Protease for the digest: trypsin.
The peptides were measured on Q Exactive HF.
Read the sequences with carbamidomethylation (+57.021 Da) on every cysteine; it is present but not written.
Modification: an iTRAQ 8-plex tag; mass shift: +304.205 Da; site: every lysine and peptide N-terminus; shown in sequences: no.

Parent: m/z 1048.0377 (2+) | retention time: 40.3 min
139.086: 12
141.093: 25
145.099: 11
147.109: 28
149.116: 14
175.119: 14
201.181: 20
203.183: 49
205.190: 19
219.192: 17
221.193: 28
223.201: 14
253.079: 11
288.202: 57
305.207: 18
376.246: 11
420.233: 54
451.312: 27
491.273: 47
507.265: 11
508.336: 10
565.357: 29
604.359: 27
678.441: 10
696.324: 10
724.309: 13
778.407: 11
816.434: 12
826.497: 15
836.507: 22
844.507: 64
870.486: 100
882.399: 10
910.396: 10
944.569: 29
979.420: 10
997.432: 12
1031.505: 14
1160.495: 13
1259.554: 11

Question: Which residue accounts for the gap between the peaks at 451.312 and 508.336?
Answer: Subtraction gives 57.024, which matches the residue mass of glycine (G) (57.021).

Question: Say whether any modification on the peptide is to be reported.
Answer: None.

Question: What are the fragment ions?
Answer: 451.312 y1 +K, 508.336 y2 +G, 565.357 y3 +G, 678.441 y4 +I, 836.507 y6 +GT, 420.233 b1 +D, 507.265 b2 +S, 724.309 b4 +GC, 910.396 b5 +W, 997.432 b6 +S, 1160.495 b7 +Y, 1259.554 b8 +V, 979.420 b6-H2O, 696.324 a4, 882.399 a5

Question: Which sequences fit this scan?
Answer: DSGCWSYVGTIGGK
Confidence in the match: almost certain

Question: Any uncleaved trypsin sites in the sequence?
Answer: Missed cleavages: none.

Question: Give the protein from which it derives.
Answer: Metalloendopeptidase (C7M84_020533, A0A3R7P5D9), residues 117 to 130; number of other genes with the same peptide: 1.

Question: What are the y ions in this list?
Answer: y1, y2, y3, y4 and y6.